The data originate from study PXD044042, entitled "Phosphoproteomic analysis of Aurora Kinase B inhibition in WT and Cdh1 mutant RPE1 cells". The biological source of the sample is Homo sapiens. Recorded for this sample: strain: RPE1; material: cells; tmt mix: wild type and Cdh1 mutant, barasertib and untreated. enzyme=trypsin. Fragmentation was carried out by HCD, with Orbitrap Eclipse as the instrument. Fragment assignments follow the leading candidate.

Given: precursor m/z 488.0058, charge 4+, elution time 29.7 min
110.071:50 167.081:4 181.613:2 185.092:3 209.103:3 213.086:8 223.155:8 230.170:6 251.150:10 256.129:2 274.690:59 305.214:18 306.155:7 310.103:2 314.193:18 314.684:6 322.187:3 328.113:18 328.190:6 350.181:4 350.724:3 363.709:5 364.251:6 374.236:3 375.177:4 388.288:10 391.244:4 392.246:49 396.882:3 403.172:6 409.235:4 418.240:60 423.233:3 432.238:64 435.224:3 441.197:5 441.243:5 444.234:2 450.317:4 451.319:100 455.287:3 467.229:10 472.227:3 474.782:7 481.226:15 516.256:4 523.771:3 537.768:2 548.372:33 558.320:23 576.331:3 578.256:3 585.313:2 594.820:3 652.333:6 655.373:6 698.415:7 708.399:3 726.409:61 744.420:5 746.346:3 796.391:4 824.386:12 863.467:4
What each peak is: imm. H 110.071 | int. PD-CO 185.092 | int. AH 209.103 | int. PD 213.086 | int. HL-CO 223.155 | int. HL 251.150 | y2 2+ 274.690 | intact tag 305.214 | int. PAH 306.155 | int. AHL 322.187 | int. PDD 328.113 | a1 364.251 | b1 392.246 | b6-H3PO4 2+ 432.238 | int. LPDD 441.197 | y1 451.319 | b6 2+ 481.226 | b7 2+ 537.768 | y2 548.372 | b3-H3PO4 558.320 | b9-H3PO4 2+ 594.820 | b10-H3PO4 2+ 652.333 | b4-H3PO4 655.373 | b5-H3PO4 726.409 | a5 796.391 | b5 824.386 | b6-H3PO4 863.467
Best hit: (tmtpro)-SPS(ph)PAHLPDDPK(tmtpro) 98%
Mods: a TMTpro tag on the N-terminus, phosphorylation on S3 and a TMTpro tag on K12
Chemical formula: C71[13C]14H136N17[15N]4O28P
Theoretical neutral mass: 1947.9952 Da
Mass error: -0.6 ppm
Intensity explained: 72%
Cleavages seen: 6 of 11